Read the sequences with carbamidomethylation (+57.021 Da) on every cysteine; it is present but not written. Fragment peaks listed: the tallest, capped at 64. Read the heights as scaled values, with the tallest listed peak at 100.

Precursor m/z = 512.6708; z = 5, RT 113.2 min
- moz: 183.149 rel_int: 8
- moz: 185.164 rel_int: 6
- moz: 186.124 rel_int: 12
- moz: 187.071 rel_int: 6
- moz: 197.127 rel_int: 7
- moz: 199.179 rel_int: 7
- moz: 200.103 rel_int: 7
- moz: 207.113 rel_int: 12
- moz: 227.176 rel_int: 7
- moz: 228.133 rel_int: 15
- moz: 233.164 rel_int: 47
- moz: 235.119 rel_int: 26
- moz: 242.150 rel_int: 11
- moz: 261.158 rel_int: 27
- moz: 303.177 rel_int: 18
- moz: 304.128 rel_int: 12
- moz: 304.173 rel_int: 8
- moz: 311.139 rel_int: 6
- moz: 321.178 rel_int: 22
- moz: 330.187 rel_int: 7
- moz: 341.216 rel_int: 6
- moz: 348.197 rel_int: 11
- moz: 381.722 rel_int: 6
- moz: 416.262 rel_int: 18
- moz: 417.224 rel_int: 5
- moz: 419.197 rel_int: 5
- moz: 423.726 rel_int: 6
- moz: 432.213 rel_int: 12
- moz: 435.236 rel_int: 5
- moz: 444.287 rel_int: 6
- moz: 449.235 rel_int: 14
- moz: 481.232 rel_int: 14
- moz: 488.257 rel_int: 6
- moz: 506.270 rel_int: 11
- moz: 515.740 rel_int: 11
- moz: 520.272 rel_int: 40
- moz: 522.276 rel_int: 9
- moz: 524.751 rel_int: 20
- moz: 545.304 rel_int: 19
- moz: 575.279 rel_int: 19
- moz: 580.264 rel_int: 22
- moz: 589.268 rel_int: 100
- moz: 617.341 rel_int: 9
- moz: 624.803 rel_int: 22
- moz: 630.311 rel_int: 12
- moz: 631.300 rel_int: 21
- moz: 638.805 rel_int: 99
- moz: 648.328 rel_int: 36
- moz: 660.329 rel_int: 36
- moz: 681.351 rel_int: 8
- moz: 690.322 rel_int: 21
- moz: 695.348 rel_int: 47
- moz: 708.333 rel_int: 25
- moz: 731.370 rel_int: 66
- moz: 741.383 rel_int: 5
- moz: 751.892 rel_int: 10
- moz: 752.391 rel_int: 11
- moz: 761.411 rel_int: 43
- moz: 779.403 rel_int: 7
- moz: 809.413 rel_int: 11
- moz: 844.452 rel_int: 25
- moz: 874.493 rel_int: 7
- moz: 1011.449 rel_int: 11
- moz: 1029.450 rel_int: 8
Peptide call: RHINTHSDSEVLLNVLADELQR - high
Mods: none
Chemical formula: C108H179N35O37
Calculated monoisotopic mass: 2558.3201 Da
Mass error: -1.0 ppm
Bond coverage: 13 of 21
Taxon: Cupriavidus metallidurans
Precursor neutral mass: 2558.318 Da
Residues the ladder does not order: R1-S7, N14-V15, Q21-R22
Peak identities: 187.071 -> int(AD), 199.179 -> int(LL-28), 227.176 -> int(LL), 228.133 -> int(IN), 242.150 -> int(LQ), 303.177 -> y2, 341.216 -> int(LLN), 416.262 -> y3, 423.726 -> b7(2+), 481.232 -> b8(2+), 515.740 -> b9-18(2+), 520.272 -> y9-18(2+), 524.751 -> b9(2+), 545.304 -> y4, 580.264 -> b10-18(2+), 589.268 -> b10(2+), 638.805 -> b11(2+), 660.329 -> y5, 695.348 -> b12(2+), 731.370 -> y6, 741.383 -> b6-18, 751.892 -> b13(2+), 752.391 -> b13(2+) iso1, 844.452 -> y7
Likely co-fragmented peptide: HPLSASDFSSFLLQAQSSK (4+, m/z 513.26): 235.119 -> b2, 321.178 -> y3, 435.236 -> b4, 449.235 -> y4, 506.270 -> b5, 648.328 -> y6, 708.333 -> b7, 761.411 -> y7

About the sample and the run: Sample: Cupriavidus metallidurans CH34. Sample details: medium: Tris-buffered mineral salt medium with sodium gluconate. The sample was digested using trypsin. Spectra were recorded on Orbitrap Exploris 480 using HCD fragmentation.